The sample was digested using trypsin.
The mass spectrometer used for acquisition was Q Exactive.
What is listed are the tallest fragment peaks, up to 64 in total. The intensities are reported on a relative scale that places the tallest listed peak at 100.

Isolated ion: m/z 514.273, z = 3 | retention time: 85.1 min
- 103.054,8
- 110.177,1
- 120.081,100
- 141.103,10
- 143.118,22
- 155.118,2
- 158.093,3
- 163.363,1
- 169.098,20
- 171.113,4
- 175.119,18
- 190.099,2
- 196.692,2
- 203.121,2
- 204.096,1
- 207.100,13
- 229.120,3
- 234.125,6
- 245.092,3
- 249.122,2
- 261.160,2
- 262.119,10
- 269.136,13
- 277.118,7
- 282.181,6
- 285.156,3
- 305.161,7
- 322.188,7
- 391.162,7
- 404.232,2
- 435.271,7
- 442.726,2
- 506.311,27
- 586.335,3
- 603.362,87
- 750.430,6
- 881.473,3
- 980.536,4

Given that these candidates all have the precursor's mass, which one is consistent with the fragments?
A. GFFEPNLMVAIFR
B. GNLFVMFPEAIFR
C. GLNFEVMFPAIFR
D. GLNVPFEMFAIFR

Result: C, GLNFEVMFPAIFR. Count of matched b and y ions: 4 for A, 5 for B, 10 for C and 6 for D.

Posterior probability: 99%
Labelled peaks:
120.081,imm F
141.103,internal-PA-CO
143.118,a2
158.093,y1-NH3
169.098,internal-PA
171.113,b2
175.119,y1
229.120,internal-EV
234.125,internal-NF-CO
249.122,internal-FE-CO
261.160,internal-IF
262.119,internal-NF
277.118,internal-FE
282.181,internal-PAI
285.156,b3
305.161,y2-NH3
322.188,y2
391.162,internal-NFE
435.271,y3
506.311,y4
586.335,y5-NH3
603.362,y5
750.430,y6
881.473,y7
980.536,y8